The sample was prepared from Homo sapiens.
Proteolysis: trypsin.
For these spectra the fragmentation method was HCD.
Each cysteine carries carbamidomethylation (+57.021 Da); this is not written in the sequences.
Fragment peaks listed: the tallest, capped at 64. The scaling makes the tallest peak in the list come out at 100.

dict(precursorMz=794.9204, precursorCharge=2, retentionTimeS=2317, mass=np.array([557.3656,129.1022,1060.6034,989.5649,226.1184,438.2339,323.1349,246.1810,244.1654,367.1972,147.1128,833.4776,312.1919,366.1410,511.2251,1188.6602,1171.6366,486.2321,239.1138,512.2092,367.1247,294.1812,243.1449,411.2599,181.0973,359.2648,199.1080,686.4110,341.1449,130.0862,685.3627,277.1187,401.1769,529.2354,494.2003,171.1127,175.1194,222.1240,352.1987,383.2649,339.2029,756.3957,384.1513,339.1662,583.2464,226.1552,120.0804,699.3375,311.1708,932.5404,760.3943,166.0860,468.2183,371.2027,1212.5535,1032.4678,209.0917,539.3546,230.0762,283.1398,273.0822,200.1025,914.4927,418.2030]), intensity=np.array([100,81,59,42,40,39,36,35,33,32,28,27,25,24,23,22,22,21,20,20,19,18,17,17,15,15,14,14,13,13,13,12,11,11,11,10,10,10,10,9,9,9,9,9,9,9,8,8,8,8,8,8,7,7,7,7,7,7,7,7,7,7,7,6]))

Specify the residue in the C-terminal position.
K (lysine).

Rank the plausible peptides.
[+43.0058]-DNKQAGVFEPTIVK
Probability correct: 99%

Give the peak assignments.
557.3656	y5
129.1022	y1-H2O
1060.6034	y10
989.5649	y9
246.1810	y2
147.1128	y1
833.4776	y7
312.1919	PTI internal
511.2251	b4-H2O
1188.6602	y11
1171.6366	y11-NH3
512.2092	b4-NH3
294.1812	PTI-H2O internal
243.1449	NK internal
411.2599	PTIV internal
181.0973	PT-H2O internal
359.2648	y3
199.1080	PT internal
686.4110	y6
130.0862	y1-NH3
277.1187	FE internal
401.1769	b3
529.2354	b4
171.1127	PT-CO internal
384.1513	b3-NH3
583.2464	b5-NH3
120.0804	immonium F
932.5404	y8
371.2027	NKQ internal
1212.5535	b11-H2O
1032.4678	b9
539.3546	y5-H2O
273.0822	b2
200.1025	QA internal